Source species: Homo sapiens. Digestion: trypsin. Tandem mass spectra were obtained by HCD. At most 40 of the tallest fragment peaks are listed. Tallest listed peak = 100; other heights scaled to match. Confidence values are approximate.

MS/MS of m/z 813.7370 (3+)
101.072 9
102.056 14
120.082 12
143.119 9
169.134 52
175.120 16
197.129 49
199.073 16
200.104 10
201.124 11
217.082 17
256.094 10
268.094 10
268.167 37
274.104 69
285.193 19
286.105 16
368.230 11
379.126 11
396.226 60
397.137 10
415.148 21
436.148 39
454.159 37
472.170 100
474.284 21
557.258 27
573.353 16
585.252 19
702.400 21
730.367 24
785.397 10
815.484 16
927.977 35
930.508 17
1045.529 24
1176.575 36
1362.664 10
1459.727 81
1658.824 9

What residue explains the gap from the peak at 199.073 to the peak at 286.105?
A gap of 87.032 fits serine (S), residue mass 87.032.

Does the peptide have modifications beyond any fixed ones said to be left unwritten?
Yes. Modification list: cyclisation to pyroglutamate on the N-terminus.

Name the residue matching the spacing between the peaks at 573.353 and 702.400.
The gap equals 129.047 and corresponds to glutamate (E), which has a residue mass of 129.043.

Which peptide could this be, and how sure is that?
(pyro)-QSSEGIPVAQPSVMDDIEVWLR, probability 0.99

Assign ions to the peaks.
472.170 b(5) | 1459.727 y(12) | 274.104 int. SEG | 396.226 int. PVAQ | 169.134 int. PV-CO | 197.129 int. PV | 454.159 b(5)-H2O | 268.167 int. GIP | 1176.575 y(9) | 927.977 y(16)(2+) | 557.258 a(6) | 1045.529 y(8) | 730.367 y(12)(2+) | 474.284 y(3) | 415.148 b(4) | 702.400 y(5) | 585.252 b(6) | 217.082 int. SE | 930.508 y(7) | 175.120 y(1) | 286.105 b(3) | 573.353 y(4) | 199.073 b(2) | 815.484 y(6) | 102.056 E immonium | 268.094 b(3)-H2O | 256.094 int. SEG-H2O | 200.104 int. AQ | 397.137 b(4)-H2O | 785.397 y(13)-H2O(2+) | 1362.664 y(11) | 101.072 Q immonium | 1658.824 y(14)

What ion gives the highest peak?
The m/z 472.170 peak is b(5), meaning the first 5 residues (QSSEG), charge 1+.